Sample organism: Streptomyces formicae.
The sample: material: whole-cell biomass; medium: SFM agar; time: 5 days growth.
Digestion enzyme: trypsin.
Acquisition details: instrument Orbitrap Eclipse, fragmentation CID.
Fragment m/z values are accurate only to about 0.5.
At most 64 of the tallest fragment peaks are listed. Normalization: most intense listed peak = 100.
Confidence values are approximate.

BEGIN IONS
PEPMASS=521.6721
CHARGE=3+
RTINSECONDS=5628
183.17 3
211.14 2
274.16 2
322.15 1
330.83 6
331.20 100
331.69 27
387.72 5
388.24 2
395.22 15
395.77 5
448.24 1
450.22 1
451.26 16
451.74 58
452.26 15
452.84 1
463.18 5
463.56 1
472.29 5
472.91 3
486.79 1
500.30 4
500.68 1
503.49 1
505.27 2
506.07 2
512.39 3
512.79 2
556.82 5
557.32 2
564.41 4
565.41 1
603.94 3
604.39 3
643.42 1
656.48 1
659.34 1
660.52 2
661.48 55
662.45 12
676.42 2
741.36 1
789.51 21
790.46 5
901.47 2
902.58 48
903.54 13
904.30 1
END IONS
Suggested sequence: [TMTpro]-IEELLPIK[TMTpro] [secure]
Molecular formula: C61[13C]14H129N11[15N]4O19
Calculated monoisotopic mass: 1561.9940 Da
Precursor mass error: +0.3 ppm
Matched intensity: 75%
Cleavages seen: 4 of 7
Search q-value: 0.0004
Fragment matches: 451.26 = y1, 564.41 = y2, 661.48 = y3, 331.20 = y3^2+, 387.72 = y4^2+, 789.51 = b4, 395.22 = b4^2+, 902.58 = b5, 451.74 = b5^2+, 556.82 = b7^2+, 565.41 = y2 isotope, 662.45 = y3 isotope, 790.46 = b4 isotope, 903.54 = b5 isotope